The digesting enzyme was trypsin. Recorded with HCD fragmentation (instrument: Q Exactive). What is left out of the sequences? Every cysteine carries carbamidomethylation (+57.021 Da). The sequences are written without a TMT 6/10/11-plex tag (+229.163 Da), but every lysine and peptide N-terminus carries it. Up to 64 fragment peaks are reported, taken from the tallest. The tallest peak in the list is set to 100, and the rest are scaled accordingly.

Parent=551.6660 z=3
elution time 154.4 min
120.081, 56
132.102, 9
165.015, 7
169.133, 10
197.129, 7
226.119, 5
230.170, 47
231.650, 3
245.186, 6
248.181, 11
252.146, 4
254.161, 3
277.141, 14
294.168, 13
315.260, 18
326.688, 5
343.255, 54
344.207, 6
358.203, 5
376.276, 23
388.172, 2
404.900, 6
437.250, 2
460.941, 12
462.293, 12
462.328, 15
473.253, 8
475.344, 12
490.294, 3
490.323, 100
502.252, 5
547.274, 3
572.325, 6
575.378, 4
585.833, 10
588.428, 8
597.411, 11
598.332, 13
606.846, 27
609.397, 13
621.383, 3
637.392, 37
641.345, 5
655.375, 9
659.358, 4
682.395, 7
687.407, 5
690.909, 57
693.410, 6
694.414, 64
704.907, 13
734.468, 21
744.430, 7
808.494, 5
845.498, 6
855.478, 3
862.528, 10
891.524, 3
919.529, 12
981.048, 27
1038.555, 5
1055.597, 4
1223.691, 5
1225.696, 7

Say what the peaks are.
- y1, 132.102
- y2, 245.186
- y5, 597.411
- y6, 734.468
- y7, 862.528
- b1, 343.255
- b2, 490.323
- b3, 637.392
- b4, 694.414
- b6, 919.529
- b8++, 606.846
- b9++, 655.375
- b10++, 704.907
- y7-NH3, 845.498
- b8-NH3++, 598.332
- a1, 315.260
- a2, 462.328
- a3, 609.397
- a6, 891.524
- int. PV-CO, 169.133
- int. PV, 197.129
- int. PQ, 226.119
- int. RP, 254.161
- int. HR, 294.168
- imm(F), 120.081
- intact tag, 230.170

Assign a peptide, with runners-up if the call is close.
LFFGPQHRPVIL 99%

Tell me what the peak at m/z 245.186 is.
m/z 245.186 is labelled y2, which refers to the last 2 residues (IL), charge 1+.

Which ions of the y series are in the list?
y1, y2, y5, y6 and y7.

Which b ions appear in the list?
b1, b2, b3, b4, b6, b8, b9 and b10.